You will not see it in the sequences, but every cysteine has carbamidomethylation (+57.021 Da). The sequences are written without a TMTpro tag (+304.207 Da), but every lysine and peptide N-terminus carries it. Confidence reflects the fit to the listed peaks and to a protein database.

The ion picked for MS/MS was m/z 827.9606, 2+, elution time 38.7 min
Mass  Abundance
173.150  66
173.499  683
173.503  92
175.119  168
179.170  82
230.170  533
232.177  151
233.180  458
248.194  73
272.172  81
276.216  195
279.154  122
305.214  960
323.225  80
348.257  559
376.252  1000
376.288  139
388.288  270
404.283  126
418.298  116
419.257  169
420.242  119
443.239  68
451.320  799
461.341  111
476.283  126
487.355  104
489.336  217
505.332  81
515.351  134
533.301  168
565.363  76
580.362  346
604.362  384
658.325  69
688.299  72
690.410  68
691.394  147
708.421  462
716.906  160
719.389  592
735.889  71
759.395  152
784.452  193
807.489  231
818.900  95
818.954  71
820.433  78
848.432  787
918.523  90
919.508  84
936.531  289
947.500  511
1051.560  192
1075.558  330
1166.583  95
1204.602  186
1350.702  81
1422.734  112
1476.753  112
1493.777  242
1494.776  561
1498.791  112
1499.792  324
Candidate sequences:
1) ALDDEVQEK, 99%
Calculated monoisotopic mass: 1653.9071 Da
Mass error: -0.3 ppm
Matched intensity: 56%
Backbone bonds with an ion: 8 of 8
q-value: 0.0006
Observed mass: 1653.907 Da
Explained peaks:
305.214	intact tag
348.257	a1
376.252	b1
451.320	y1
461.341	a2
489.336	b2
580.362	y2
604.362	b3
690.410	y3-H2O
691.394	y3-NH3
708.421	y3
719.389	b4
807.489	y4
818.954	precursor-H2O²⁺
820.433	a5
848.432	b5
918.523	y5-H2O
919.508	y5-NH3
936.531	y5
947.500	b6
1051.560	y6
1075.558	b7
1166.583	y7
1204.602	b8

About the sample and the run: The sample originates from Rattus norvegicus. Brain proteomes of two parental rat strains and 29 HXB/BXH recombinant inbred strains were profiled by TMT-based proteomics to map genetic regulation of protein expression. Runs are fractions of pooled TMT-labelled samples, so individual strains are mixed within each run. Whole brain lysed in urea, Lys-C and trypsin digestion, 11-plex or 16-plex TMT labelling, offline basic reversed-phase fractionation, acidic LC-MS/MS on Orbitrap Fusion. Digestion of the proteins employed trypsin. Note that the data were acquired on Orbitrap Fusion with HCD fragmentation.